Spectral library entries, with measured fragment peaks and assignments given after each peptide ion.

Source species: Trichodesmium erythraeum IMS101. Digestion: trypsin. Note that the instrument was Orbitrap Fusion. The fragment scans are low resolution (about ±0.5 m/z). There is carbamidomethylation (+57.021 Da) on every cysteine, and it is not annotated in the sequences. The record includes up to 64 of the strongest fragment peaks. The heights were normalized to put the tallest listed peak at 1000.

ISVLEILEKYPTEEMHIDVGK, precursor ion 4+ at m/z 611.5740
128.9 <238> 129.2 <295> 159.1 <830> 171.1 <212> 173.1 <544>[a2] 185.1 <343> 187.2 <331> 199.1 <257>
201.1 <389>[b2] 204.2 <278>[y2] 213.1 <268> 215.1 <308> 240.2 <365> 243.1 <900> 258.1 <192> 282.1 <245>[b3-18]
300.2 <325>[b3] 303.2 <406>[y3] 341.2 <232> 342.2 <291> 355.0 <424> 356.1 <743> 357.1 <289> 418.2 <281>[y4]
421.2 <260> 424.3 <204> 485.2 <207> 516.2 <195>[y13^3+] 531.3 <252>[y5] 534.2 <312> 535.3 <196> 542.2 <188>[b5]
628.2 <549>[y11^2+] 628.7 <298> 629.2 <315> 668.3 <466>[y6] 710.8 <205> 716.2 <271> 758.4 <233>[b13^2+] 774.3 <235>[y13^2+]
774.8 <243> 799.3 <210>[y7] 800.4 <255> 838.4 <248>[y14^2+] 839.3 <260> 895.4 <333>[y15^2+] 895.9 <214> 951.9 <219>[y16^2+]
952.5 <233> 953.3 <484> 954.4 <233> 1017.4 <225> 1052.4 <191> 1053.5 <218> 1159.5 <244> 1237.5 <223>[y11-18]
1238.4 <239> 1255.5 <834>[y11] 1256.6 <1000> 1257.4 <764> 1258.6 <199> 1418.6 <241>[y12] 1419.6 <344> 1420.6 <242>
Probability: 0.99

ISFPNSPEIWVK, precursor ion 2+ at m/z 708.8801
136.0 <469> 147.2 <245>[y1] 159.1 <272>[immonium W] 173.1 <316>[a2] 175.2 <542> 185.1 <226> 199.2 <339> 201.1 <322>[b2]
207.1 <283> 212.1 <356> 227.2 <331> 228.1 <266> 246.2 <248>[y2] 284.2 <319> 299.2 <374> 304.1 <371>
340.2 <250> 432.2 <396>[y3] 521.2 <222> 525.2 <324> 526.3 <484> 527.2 <299> 535.2 <432>[y9^2+] 545.3 <280>[y4]
546.3 <264> 613.3 <280> 626.3 <221> 638.2 <305> 643.3 <266>[y11-18^2+] 678.8 <229> 690.2 <367> 700.3 <399>
701.4 <439> 702.3 <243> 714.4 <220> 739.4 <229> 771.4 <814>[y6] 772.4 <468>[y6 isotope] 773.4 <284> 790.4 <655>
791.3 <387> 813.4 <817> 814.4 <1000> 815.4 <448> 824.4 <309> 829.5 <368> 830.4 <302> 850.3 <266>
858.4 <589>[y7] 859.4 <363>[y7 isotope] 884.5 <455> 885.4 <303> 886.4 <237> 903.4 <252> 921.3 <240> 972.5 <441>[y8]
1050.4 <273> 1051.5 <227> 1054.5 <292> 1069.5 <840>[y9] 1070.5 <420>[y9 isotope] 1115.5 <242> 1285.6 <448> 1286.5 <264>
Probability: 0.99

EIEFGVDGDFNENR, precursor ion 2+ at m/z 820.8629
129.2 <187> 197.1 <424> 201.1 <166> 215.2 <937>[a2] 216.1 <132> 225.1 <271>[b2-18] 231.1 <136> 243.1 <302>[b2]
244.2 <127> 249.1 <234> 259.1 <164> 286.1 <122> 289.1 <413>[y2] 312.1 <201> 330.1 <345> 334.1 <168>
354.1 <240>[b3-18] 372.2 <189>[b3] 387.2 <124> 415.2 <118> 419.2 <129> 477.1 <123> 491.2 <166>[a4] 515.3 <136>[y4-17]
532.2 <166>[y4] 533.2 <121> 558.0 <118> 661.2 <120> 673.7 <217> 679.3 <699>[y5] 680.3 <319>[y5 isotope] 725.8 <125>
732.1 <236> 734.3 <443> 739.5 <215> 748.0 <214> 751.3 <611> 752.4 <220> 761.9 <212> 768.0 <201>
851.4 <1000>[y7] 852.3 <515>[y7 isotope] 853.3 <247> 864.4 <179> 865.5 <137> 908.1 <133> 946.3 <132> 948.4 <120>[y8-18]
949.4 <128> 966.3 <896>[y8] 967.3 <761> 1017.5 <164> 1036.4 <194> 1065.4 <193>[y9] 1066.4 <161>[y9 isotope] 1122.4 <911>[y10]
1123.4 <682>[y10 isotope] 1124.4 <191> 1199.5 <137> 1269.5 <394>[y11] 1270.4 <344>[y11 isotope] 1271.4 <150> 1285.7 <135> 1399.5 <151>
Probability: 0.99

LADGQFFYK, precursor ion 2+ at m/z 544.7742
129.2 <265>[y1-18] 130.2 <198> 136.0 <596>[immonium Y] 141.1 <210> 147.1 <227>[y1] 157.1 <1000>[a2] 158.1 <179> 159.1 <448>
171.1 <160> 173.1 <156> 175.1 <268> 185.2 <489>[b2] 186.1 <253> 187.1 <319> 199.2 <221> 244.1 <182>
283.2 <424> 284.2 <152> 292.2 <183>[y2-18] 295.1 <157> 301.1 <317> 310.1 <334>[y2] 311.2 <285> 326.1 <150>
343.2 <149> 345.2 <577> 371.1 <164> 420.1 <149> 448.1 <427> 449.2 <172> 457.2 <498>[y3] 458.2 <198>[y3 isotope]
459.2 <166> 519.2 <150> 521.2 <229> 522.2 <201> 546.8 <176> 547.3 <153> 550.2 <149> 557.3 <238>
578.3 <398> 578.7 <157> 579.2 <162> 595.3 <189> 602.8 <417> 603.3 <509> 603.8 <247> 604.3 <481>[y4]
605.3 <151>[y4 isotope] 621.2 <197> 634.8 <229> 635.3 <326> 659.3 <192> 659.8 <208> 691.3 <334> 691.9 <230>
723.4 <173> 789.4 <747>[y6] 790.3 <266>[y6 isotope] 820.4 <216> 904.4 <822>[y7] 905.4 <628> 975.5 <580>[y8] 976.4 <410>[y8 isotope]
Probability: 0.99